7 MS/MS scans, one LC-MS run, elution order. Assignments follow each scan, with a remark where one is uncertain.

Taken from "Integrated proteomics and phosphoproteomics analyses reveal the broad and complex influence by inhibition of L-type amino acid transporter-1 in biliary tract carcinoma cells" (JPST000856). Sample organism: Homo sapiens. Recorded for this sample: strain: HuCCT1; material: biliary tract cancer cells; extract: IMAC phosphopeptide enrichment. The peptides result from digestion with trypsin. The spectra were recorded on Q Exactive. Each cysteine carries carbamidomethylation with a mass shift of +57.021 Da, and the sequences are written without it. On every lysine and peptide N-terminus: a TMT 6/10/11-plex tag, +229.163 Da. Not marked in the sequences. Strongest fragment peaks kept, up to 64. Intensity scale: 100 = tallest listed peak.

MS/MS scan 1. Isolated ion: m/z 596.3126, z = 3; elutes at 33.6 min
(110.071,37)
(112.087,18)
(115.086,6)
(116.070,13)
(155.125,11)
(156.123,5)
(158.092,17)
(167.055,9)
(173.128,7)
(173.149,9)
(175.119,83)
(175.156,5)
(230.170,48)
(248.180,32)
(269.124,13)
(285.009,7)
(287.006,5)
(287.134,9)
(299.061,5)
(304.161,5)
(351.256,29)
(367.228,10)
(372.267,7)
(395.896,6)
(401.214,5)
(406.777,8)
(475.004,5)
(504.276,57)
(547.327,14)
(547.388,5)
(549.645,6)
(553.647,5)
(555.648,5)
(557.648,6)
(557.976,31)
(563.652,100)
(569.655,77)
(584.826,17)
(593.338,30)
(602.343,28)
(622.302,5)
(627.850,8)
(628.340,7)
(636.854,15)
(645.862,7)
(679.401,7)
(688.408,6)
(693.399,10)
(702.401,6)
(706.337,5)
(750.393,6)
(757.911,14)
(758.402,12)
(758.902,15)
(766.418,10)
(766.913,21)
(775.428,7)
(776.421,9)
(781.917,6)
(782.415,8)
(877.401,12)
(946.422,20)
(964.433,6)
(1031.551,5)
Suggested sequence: KRS[Phospho]GNSDSIER [very high]
Mods: phosphorylation on S3 | Chemical formula: C64[13C]8H126N21[15N]2O27P | Precursor mass error: +1.1 ppm | Matched intensity: 44% | Taxon: Homo sapiens | Precursor neutral mass: 1785.916 Da
Fragment assignments:
(110.071,37) [n/a]
(112.087,18) [immonium R-17]
(115.086,6) [n/a]
(116.070,13) [n/a]
(155.125,11) [n/a]
(156.123,5) [n/a]
(158.092,17) [y1-17]
(167.055,9) [n/a]
(173.128,7) [n/a]
(173.149,9) [n/a]
(175.119,83) [y1]
(175.156,5) [n/a]
(230.170,48) [intact tag]
(248.180,32) [n/a]
(269.124,13) [n/a]
(285.009,7) [n/a]
(287.006,5) [n/a]
(287.134,9) [y2-17]
(299.061,5) [n/a]
(304.161,5) [y2]
(351.256,29) [n/a]
(367.228,10) [n/a]
(372.267,7) [b2(2+)]
(395.896,6) [n/a]
(401.214,5) [n/a]
(406.777,8) [b3-98(2+)]
(475.004,5) [n/a]
(504.276,57) [y4]
(547.327,14) [n/a]
(547.388,5) [n/a]
(549.645,6) [n/a]
(553.647,5) [n/a]
(555.648,5) [n/a]
(557.648,6) [n/a]
(557.976,31) [n/a]
(563.652,100) [parent-98(3+)]
(569.655,77) [n/a]
(584.826,17) [n/a]
(593.338,30) [b7-98(2+)]
(602.343,28) [n/a]
(622.302,5) [n/a]
(627.850,8) [n/a]
(628.340,7) [n/a]
(636.854,15) [b8-98(2+)]
(645.862,7) [n/a]
(679.401,7) [n/a]
(688.408,6) [n/a]
(693.399,10) [b9-98(2+)]
(702.401,6) [n/a]
(706.337,5) [y6]
(750.393,6) [n/a]
(757.911,14) [n/a]
(758.402,12) [n/a]
(758.902,15) [n/a]
(766.418,10) [n/a]
(766.913,21) [n/a]
(775.428,7) [n/a]
(776.421,9) [n/a]
(781.917,6) [n/a]
(782.415,8) [n/a]
(877.401,12) [y8]
(946.422,20) [y9-98]
(964.433,6) [n/a]
(1031.551,5) [n/a]

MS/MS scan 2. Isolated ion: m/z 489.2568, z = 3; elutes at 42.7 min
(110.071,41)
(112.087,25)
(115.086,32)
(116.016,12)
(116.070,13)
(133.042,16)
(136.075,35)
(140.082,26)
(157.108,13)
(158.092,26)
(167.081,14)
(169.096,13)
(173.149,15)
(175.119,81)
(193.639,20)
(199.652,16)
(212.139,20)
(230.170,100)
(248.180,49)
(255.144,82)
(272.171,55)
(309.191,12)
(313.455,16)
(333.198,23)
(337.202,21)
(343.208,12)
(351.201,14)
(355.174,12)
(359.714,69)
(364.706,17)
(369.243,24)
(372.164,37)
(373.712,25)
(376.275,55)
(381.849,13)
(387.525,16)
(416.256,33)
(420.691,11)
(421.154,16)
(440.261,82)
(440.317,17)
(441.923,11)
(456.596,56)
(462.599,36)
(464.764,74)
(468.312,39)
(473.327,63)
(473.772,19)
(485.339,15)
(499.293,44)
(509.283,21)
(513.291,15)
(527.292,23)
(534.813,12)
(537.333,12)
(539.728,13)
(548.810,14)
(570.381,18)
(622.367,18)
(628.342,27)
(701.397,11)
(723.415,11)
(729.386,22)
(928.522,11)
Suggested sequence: RVCTIS[Phospho]PAPR [high] / RVCT[Phospho]ISPAPR [very low]
The site of the modification is ambiguous.
Mods: phosphorylation on S6 | Chemical formula: C56[13C]4H106N18[15N]O19PS | Precursor mass error: +0.7 ppm | Matched intensity: 48% | Taxon: Homo sapiens | Precursor neutral mass: 1464.749 Da
Fragment assignments (top candidate):
(110.071,41) [n/a]
(112.087,25) [immonium R-17]
(115.086,32) [n/a]
(116.016,12) [n/a]
(116.070,13) [n/a]
(133.042,16) [immonium C(cam)]
(136.075,35) [n/a]
(140.082,26) [n/a]
(157.108,13) [y1-18]
(158.092,26) [y1-17]
(167.081,14) [n/a]
(169.096,13) [n/a]
(173.149,15) [n/a]
(175.119,81) [y1]
(193.639,20) [b1(2+)]
(199.652,16) [n/a]
(212.139,20) [n/a]
(230.170,100) [intact tag]
(248.180,49) [n/a]
(255.144,82) [y2-17]
(272.171,55) [y2]
(309.191,12) [n/a]
(313.455,16) [n/a]
(333.198,23) [n/a]
(337.202,21) [n/a]
(343.208,12) [y3]
(351.201,14) [n/a]
(355.174,12) [n/a]
(359.714,69) [n/a]
(364.706,17) [b4-18(2+)]
(369.243,24) [n/a]
(372.164,37) [n/a]
(373.712,25) [b4(2+)]
(376.275,55) [n/a]
(381.849,13) [n/a]
(387.525,16) [n/a]
(416.256,33) [n/a]
(420.691,11) [n/a]
(421.154,16) [n/a]
(440.261,82) [y4]
(440.317,17) [n/a]
(441.923,11) [n/a]
(456.596,56) [parent-98(3+)]
(462.599,36) [n/a]
(464.764,74) [b6-98(2+)]
(468.312,39) [b2-17]
(473.327,63) [n/a]
(473.772,19) [n/a]
(485.339,15) [b2]
(499.293,44) [n/a]
(509.283,21) [y5-98]
(513.291,15) [b7-98(2+)]
(527.292,23) [n/a]
(534.813,12) [n/a]
(537.333,12) [n/a]
(539.728,13) [n/a]
(548.810,14) [b8-98(2+)]
(570.381,18) [n/a]
(622.367,18) [y6-98]
(628.342,27) [b3-17]
(701.397,11) [n/a]
(723.415,11) [y7-98]
(729.386,22) [b4-17]
(928.522,11) [b6-98]

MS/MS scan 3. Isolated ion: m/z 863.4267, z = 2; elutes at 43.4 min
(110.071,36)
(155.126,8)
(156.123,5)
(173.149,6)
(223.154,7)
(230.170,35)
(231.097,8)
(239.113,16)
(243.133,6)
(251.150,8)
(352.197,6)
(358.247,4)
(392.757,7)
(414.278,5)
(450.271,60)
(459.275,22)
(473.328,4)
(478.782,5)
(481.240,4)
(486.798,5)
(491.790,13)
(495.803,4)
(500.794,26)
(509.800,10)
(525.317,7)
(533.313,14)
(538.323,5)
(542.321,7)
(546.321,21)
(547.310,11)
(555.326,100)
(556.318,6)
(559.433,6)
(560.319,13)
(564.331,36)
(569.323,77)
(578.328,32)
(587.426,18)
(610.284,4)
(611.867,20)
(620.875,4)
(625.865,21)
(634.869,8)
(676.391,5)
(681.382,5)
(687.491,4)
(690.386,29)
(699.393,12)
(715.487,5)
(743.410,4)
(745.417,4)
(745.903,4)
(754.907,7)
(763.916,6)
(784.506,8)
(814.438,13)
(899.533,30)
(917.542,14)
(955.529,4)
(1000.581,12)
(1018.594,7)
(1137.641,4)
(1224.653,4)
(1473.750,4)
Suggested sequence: KQSDTHLEET[Phospho] [moderate] / KQSDT[Phospho]HLEET [very low]
The site of the modification is ambiguous.
Taxon: Homo sapiens | Precursor neutral mass: 1724.839 Da
Fragment assignments (top candidate):
(110.071,36) [immonium H]
(155.126,8) [n/a]
(156.123,5) [n/a]
(173.149,6) [n/a]
(223.154,7) [int. HL-28]
(230.170,35) [intact tag]
(231.097,8) [y2-98]
(239.113,16) [int. TH]
(243.133,6) [int. LE]
(251.150,8) [int. HL]
(352.197,6) [int. THL]
(358.247,4) [n/a]
(392.757,7) [n/a]
(414.278,5) [n/a]
(450.271,60) [n/a]
(459.275,22) [n/a]
(473.328,4) [n/a]
(478.782,5) [n/a]
(481.240,4) [int. THLE]
(486.798,5) [n/a]
(491.790,13) [n/a]
(495.803,4) [n/a]
(500.794,26) [b5-18(2+)]
(509.800,10) [b5(2+)]
(525.317,7) [n/a]
(533.313,14) [n/a]
(538.323,5) [n/a]
(542.321,7) [n/a]
(546.321,21) [n/a]
(547.310,11) [n/a]
(555.326,100) [n/a]
(556.318,6) [n/a]
(559.433,6) [a1]
(560.319,13) [n/a]
(564.331,36) [n/a]
(569.323,77) [b6-18(2+)]
(578.328,32) [b6(2+)]
(587.426,18) [b1]
(610.284,4) [y5-98]
(611.867,20) [n/a]
(620.875,4) [n/a]
(625.865,21) [b7-18(2+)]
(634.869,8) [b7(2+)]
(676.391,5) [n/a]
(681.382,5) [n/a]
(687.491,4) [a2]
(690.386,29) [b8-18(2+)]
(699.393,12) [b8(2+)]
(715.487,5) [b2]
(743.410,4) [n/a]
(745.417,4) [n/a]
(745.903,4) [n/a]
(754.907,7) [b9-18(2+)]
(763.916,6) [b9(2+)]
(784.506,8) [b3-18]
(814.438,13) [parent-98(2+)]
(899.533,30) [b4-18]
(917.542,14) [b4]
(955.529,4) [n/a]
(1000.581,12) [b5-18]
(1018.594,7) [b5]
(1137.641,4) [b6-18]
(1224.653,4) [n/a]
(1473.750,4) [n/a]

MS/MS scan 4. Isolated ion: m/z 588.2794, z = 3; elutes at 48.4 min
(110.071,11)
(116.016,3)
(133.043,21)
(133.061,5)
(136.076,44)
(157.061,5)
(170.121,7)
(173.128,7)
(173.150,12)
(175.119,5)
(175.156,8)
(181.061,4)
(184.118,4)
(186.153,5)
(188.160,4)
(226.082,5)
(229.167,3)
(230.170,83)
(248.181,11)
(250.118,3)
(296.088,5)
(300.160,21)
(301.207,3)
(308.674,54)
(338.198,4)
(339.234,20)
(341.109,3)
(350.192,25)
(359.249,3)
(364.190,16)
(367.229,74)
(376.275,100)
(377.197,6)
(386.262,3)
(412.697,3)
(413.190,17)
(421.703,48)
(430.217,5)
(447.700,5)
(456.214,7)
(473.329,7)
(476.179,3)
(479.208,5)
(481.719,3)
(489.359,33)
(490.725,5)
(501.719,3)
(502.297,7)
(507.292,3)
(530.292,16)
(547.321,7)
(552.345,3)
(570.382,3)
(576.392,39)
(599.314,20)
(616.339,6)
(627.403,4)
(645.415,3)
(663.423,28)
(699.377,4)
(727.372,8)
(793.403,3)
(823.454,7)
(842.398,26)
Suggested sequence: HYS[Phospho]QDCSSIK [very high]
Mods: phosphorylation on S3 | Chemical formula: C66[13C]8H118N17[15N]2O26PS | Precursor mass error: +0.1 ppm | Matched intensity: 69% | Taxon: Homo sapiens | Precursor neutral mass: 1761.816 Da
Fragment assignments:
(110.071,11) [immonium H]
(116.016,3) [n/a]
(133.043,21) [immonium C(cam)]
(133.061,5) [n/a]
(136.076,44) [immonium Y]
(157.061,5) [n/a]
(170.121,7) [n/a]
(173.128,7) [n/a]
(173.150,12) [n/a]
(175.119,5) [n/a]
(175.156,8) [n/a]
(181.061,4) [n/a]
(184.118,4) [b1(2+)]
(186.153,5) [n/a]
(188.160,4) [n/a]
(226.082,5) [n/a]
(229.167,3) [n/a]
(230.170,83) [intact tag]
(248.181,11) [n/a]
(250.118,3) [n/a]
(296.088,5) [n/a]
(300.160,21) [b3-98(2+)]
(301.207,3) [n/a]
(308.674,54) [n/a]
(338.198,4) [n/a]
(339.234,20) [a1]
(341.109,3) [n/a]
(350.192,25) [n/a]
(359.249,3) [y1-17]
(364.190,16) [b4-98(2+)]
(367.229,74) [b1]
(376.275,100) [y1]
(377.197,6) [n/a]
(386.262,3) [n/a]
(412.697,3) [n/a]
(413.190,17) [n/a]
(421.703,48) [b5-98(2+)]
(430.217,5) [n/a]
(447.700,5) [n/a]
(456.214,7) [n/a]
(473.329,7) [n/a]
(476.179,3) [n/a]
(479.208,5) [n/a]
(481.719,3) [n/a]
(489.359,33) [y2]
(490.725,5) [n/a]
(501.719,3) [b6-98(2+)]
(502.297,7) [a2]
(507.292,3) [n/a]
(530.292,16) [b2]
(547.321,7) [n/a]
(552.345,3) [n/a]
(570.382,3) [n/a]
(576.392,39) [y3]
(599.314,20) [b3-98]
(616.339,6) [n/a]
(627.403,4) [n/a]
(645.415,3) [y4-18]
(663.423,28) [y4]
(699.377,4) [n/a]
(727.372,8) [b4-98]
(793.403,3) [n/a]
(823.454,7) [y5]
(842.398,26) [b5-98]

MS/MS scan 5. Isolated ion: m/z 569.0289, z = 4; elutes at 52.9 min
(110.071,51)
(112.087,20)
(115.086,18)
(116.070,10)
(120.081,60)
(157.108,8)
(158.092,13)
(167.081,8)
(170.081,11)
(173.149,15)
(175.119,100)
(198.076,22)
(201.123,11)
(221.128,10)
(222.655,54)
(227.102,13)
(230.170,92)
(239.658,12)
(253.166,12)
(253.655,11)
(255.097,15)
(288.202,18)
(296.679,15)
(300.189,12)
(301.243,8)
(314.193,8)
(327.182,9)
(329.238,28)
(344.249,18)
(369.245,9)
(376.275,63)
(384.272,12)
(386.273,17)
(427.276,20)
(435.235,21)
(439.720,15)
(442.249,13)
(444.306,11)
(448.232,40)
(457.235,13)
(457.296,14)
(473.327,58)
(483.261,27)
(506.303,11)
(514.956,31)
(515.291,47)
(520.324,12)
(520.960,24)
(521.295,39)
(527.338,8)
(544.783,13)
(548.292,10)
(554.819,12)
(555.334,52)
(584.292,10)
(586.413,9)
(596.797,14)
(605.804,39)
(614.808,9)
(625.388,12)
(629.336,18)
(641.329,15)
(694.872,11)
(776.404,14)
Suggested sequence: RHS[Phospho]TSDLSDATFSDIRR [moderate] / RHSTS[Phospho]DLSDATFSDIRR [very low] / RHST[Phospho]SDLSDATFSDIRR [very low]
The site of the modification is ambiguous.
Taxon: Homo sapiens | Precursor neutral mass: 2272.086 Da
Fragment assignments (top candidate):
(110.071,51) [immonium H]
(112.087,20) [immonium R-17]
(115.086,18) [n/a]
(116.070,10) [n/a]
(120.081,60) [immonium F]
(157.108,8) [y1-18]
(158.092,13) [y1-17]
(167.081,8) [n/a]
(170.081,11) [n/a]
(173.149,15) [n/a]
(175.119,100) [y1]
(198.076,22) [n/a]
(201.123,11) [n/a]
(221.128,10) [n/a]
(222.655,54) [y3(2+)]
(227.102,13) [n/a]
(230.170,92) [intact tag]
(239.658,12) [n/a]
(253.166,12) [b2-18(2+)]
(253.655,11) [b2-17(2+)]
(255.097,15) [n/a]
(288.202,18) [n/a]
(296.679,15) [b3-98(2+)]
(300.189,12) [n/a]
(301.243,8) [n/a]
(314.193,8) [y2-17]
(327.182,9) [n/a]
(329.238,28) [n/a]
(344.249,18) [n/a]
(369.245,9) [n/a]
(376.275,63) [n/a]
(384.272,12) [n/a]
(386.273,17) [b1]
(427.276,20) [y3-17]
(435.235,21) [n/a]
(439.720,15) [n/a]
(442.249,13) [n/a]
(444.306,11) [y3]
(448.232,40) [b6-98(2+)]
(457.235,13) [n/a]
(457.296,14) [n/a]
(473.327,58) [n/a]
(483.261,27) [y8(2+)]
(506.303,11) [b2-17]
(514.956,31) [n/a]
(515.291,47) [n/a]
(520.324,12) [n/a]
(520.960,24) [n/a]
(521.295,39) [n/a]
(527.338,8) [n/a]
(544.783,13) [n/a]
(548.292,10) [b8-98(2+)]
(554.819,12) [n/a]
(555.334,52) [n/a]
(584.292,10) [y10(2+)]
(586.413,9) [n/a]
(596.797,14) [n/a]
(605.804,39) [b9-98(2+)]
(614.808,9) [n/a]
(625.388,12) [n/a]
(629.336,18) [y5-17]
(641.329,15) [b10-98(2+)]
(694.872,11) [n/a]
(776.404,14) [y6-17]

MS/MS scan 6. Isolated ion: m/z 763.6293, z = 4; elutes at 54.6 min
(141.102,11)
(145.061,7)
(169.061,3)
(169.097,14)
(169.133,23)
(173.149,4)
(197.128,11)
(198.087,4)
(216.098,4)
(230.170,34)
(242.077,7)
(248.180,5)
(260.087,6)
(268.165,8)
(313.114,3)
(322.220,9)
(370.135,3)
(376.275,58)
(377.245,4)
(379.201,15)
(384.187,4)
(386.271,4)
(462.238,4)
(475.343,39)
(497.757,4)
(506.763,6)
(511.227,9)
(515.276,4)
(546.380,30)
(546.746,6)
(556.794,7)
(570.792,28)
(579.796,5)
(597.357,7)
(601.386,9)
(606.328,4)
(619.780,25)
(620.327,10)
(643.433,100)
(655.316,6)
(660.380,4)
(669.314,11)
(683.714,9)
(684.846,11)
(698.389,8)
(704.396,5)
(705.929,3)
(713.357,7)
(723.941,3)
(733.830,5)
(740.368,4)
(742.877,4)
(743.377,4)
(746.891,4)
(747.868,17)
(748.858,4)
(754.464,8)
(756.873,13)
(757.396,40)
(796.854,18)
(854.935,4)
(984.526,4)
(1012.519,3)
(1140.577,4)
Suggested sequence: RACAS[Phospho]PSAQVEGSPVAGSDGSQPAVK [very high]
Mods: phosphorylation on S5 | Chemical formula: C118[13C]8H210N35[15N]2O46PS | Precursor mass error: -0.6 ppm | Matched intensity: 80% | Taxon: Homo sapiens | Precursor neutral mass: 3050.488 Da
Fragment assignments:
(141.102,11) [int. PA-28]
(145.061,7) [int. GS]
(169.061,3) [n/a]
(169.097,14) [int. PA]
(169.133,23) [int. PV-28]
(173.149,4) [n/a]
(197.128,11) [int. PV]
(198.087,4) [int. SQ-18]
(216.098,4) [int. SQ]
(230.170,34) [intact tag]
(242.077,7) [int. GSD-18]
(248.180,5) [n/a]
(260.087,6) [int. GSD]
(268.165,8) [int. PVA]
(313.114,3) [n/a]
(322.220,9) [y4(2+)]
(370.135,3) [n/a]
(376.275,58) [y1]
(377.245,4) [n/a]
(379.201,15) [b5-98(2+)]
(384.187,4) [int. PSAQ]
(386.271,4) [b1]
(462.238,4) [n/a]
(475.343,39) [y2]
(497.757,4) [n/a]
(506.763,6) [b8-98(2+)]
(511.227,9) [b7-18(2+)]
(515.276,4) [n/a]
(546.380,30) [y3]
(546.746,6) [b8-18(2+)]
(556.794,7) [n/a]
(570.792,28) [b9-98(2+)]
(579.796,5) [n/a]
(597.357,7) [n/a]
(601.386,9) [n/a]
(606.328,4) [n/a]
(619.780,25) [b9(2+)]
(620.327,10) [b10-98(2+)]
(643.433,100) [y4]
(655.316,6) [n/a]
(660.380,4) [n/a]
(669.314,11) [b10(2+)]
(683.714,9) [n/a]
(684.846,11) [b11-98(2+)]
(698.389,8) [n/a]
(704.396,5) [n/a]
(705.929,3) [n/a]
(713.357,7) [b12-98(2+)]
(723.941,3) [n/a]
(733.830,5) [b11(2+)]
(740.368,4) [n/a]
(742.877,4) [n/a]
(743.377,4) [n/a]
(746.891,4) [n/a]
(747.868,17) [n/a]
(748.858,4) [n/a]
(754.464,8) [y5-17]
(756.873,13) [b13-98(2+)]
(757.396,40) [b5-98]
(796.854,18) [b13-18(2+)]
(854.935,4) [b15-98(2+)]
(984.526,4) [n/a]
(1012.519,3) [b8-98]
(1140.577,4) [b9-98]

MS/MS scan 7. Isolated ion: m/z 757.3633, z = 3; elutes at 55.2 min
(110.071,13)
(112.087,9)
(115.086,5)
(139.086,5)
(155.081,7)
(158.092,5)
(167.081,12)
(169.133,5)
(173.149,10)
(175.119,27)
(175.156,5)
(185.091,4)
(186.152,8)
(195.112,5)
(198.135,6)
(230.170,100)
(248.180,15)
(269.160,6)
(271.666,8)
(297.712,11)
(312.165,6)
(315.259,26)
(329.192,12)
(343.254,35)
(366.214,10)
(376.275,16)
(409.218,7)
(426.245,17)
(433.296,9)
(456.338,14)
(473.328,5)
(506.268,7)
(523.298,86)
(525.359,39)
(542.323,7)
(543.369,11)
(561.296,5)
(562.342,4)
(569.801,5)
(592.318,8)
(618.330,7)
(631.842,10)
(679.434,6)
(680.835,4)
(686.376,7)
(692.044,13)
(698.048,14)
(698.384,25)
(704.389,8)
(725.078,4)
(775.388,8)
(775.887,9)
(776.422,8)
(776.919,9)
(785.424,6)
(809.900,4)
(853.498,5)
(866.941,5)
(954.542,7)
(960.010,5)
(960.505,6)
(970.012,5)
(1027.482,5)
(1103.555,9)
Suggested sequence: IIS[Phospho]PGSSTPSSTRS[Phospho]PPPGR [low] / IIS[Phospho]PGSST[Phospho]PSSTRSPPPGR [very low] / IISPGSST[Phospho]PSSTRS[Phospho]PPPGR [very low] / IISPGS[Phospho]STPSSTRS[Phospho]PPPGR [very low]
The site of the modification is ambiguous.
Precursor neutral mass: 2269.068 Da
Fragment assignments (top candidate):
(110.071,13) [n/a]
(112.087,9) [immonium R-17]
(115.086,5) [n/a]
(139.086,5) [n/a]
(155.081,7) [int. PG]
(158.092,5) [y1-17]
(167.081,12) [int. PS-18]
(169.133,5) [n/a]
(173.149,10) [n/a]
(175.119,27) [y1]
(175.156,5) [n/a]
(185.091,4) [int. PS]
(186.152,8) [n/a]
(195.112,5) [int. PP]
(198.135,6) [n/a]
(230.170,100) [intact tag]
(248.180,15) [n/a]
(269.160,6) [n/a]
(271.666,8) [n/a]
(297.712,11) [n/a]
(312.165,6) [y3-17]
(315.259,26) [a1]
(329.192,12) [y3]
(343.254,35) [b1]
(366.214,10) [n/a]
(376.275,16) [n/a]
(409.218,7) [y4-17]
(426.245,17) [y4]
(433.296,9) [n/a]
(456.338,14) [b2]
(473.328,5) [n/a]
(506.268,7) [y5-17]
(523.298,86) [y5]
(525.359,39) [b3-98]
(542.323,7) [n/a]
(543.369,11) [n/a]
(561.296,5) [n/a]
(562.342,4) [n/a]
(569.801,5) [n/a]
(592.318,8) [y6-98]
(618.330,7) [n/a]
(631.842,10) [n/a]
(679.434,6) [b5-98]
(680.835,4) [n/a]
(686.376,7) [n/a]
(692.044,13) [n/a]
(698.048,14) [n/a]
(698.384,25) [n/a]
(704.389,8) [n/a]
(725.078,4) [n/a]
(775.388,8) [y16-98(2+)]
(775.887,9) [y16-98(2+) 13C]
(776.422,8) [n/a]
(776.919,9) [n/a]
(785.424,6) [n/a]
(809.900,4) [n/a]
(853.498,5) [b7-98]
(866.941,5) [n/a]
(954.542,7) [b8-98]
(960.010,5) [n/a]
(960.505,6) [n/a]
(970.012,5) [n/a]
(1027.482,5) [n/a]
(1103.555,9) [n/a]